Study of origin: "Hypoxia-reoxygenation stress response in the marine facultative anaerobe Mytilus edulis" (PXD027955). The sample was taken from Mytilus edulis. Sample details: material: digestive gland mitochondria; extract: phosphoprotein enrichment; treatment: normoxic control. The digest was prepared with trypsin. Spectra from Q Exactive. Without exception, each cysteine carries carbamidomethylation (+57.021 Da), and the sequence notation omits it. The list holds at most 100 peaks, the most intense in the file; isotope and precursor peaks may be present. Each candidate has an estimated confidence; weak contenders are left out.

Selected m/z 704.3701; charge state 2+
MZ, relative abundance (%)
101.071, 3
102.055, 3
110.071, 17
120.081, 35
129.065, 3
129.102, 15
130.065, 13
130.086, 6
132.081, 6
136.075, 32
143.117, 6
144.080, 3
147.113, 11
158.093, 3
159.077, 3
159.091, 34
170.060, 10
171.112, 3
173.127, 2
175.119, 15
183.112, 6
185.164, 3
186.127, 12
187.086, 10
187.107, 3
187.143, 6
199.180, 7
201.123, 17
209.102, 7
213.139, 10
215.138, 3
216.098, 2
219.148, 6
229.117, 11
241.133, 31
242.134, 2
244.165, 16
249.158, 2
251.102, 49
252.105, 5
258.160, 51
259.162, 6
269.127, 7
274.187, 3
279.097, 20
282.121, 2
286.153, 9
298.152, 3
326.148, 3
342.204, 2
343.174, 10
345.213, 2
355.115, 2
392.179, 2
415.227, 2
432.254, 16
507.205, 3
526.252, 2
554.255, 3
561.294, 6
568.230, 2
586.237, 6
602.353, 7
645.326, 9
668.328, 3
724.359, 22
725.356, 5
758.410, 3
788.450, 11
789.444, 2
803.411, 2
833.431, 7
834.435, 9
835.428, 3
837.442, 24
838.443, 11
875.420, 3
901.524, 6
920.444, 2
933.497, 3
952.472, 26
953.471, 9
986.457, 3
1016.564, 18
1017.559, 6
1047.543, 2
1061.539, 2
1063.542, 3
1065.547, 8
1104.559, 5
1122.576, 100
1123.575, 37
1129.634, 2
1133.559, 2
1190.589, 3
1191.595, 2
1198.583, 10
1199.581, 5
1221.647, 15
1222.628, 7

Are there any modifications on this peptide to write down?
None to report.

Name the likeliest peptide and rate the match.
WVGLDLYEGTVR
Posterior probability: 0.99

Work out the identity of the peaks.
* 1122.576 = y10
* 258.160 = a2
* 1123.575 = y10 isotope
* 159.091 = immonium W
* 136.075 = immonium Y
* 952.472 = y8
* 837.442 = y7
* 724.359 = y6
* 201.123 = internal TV
* 432.254 = y4
* 1221.647 = y11
* 175.119 = y1
* 229.117 = internal LD
* 838.443 = y7 isotope
* 343.174 = b3
* 286.153 = b2
* 953.471 = y8 isotope
* 1065.547 = y9
* 183.112 = internal TV-H2O
* 561.294 = y5
* 259.162 = a2 isotope
* 143.117 = internal GL-CO
* 1104.559 = y10-H2O
* 725.356 = y6 isotope
* 102.055 = immonium E
* 274.187 = y2
* 171.112 = internal GL
* 159.077 = internal GT
* 158.093 = y1-NH3
* 392.179 = internal DLY
* 173.127 = internal TV-CO
* 1047.543 = y9-H2O
* 415.227 = y4-NH3

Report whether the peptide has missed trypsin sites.
Count: 0.

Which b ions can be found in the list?
b2 and b3.

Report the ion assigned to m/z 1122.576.
m/z 1122.576 represents y10, namely the last 10 residues (GLDLYEGTVR), charge 1+.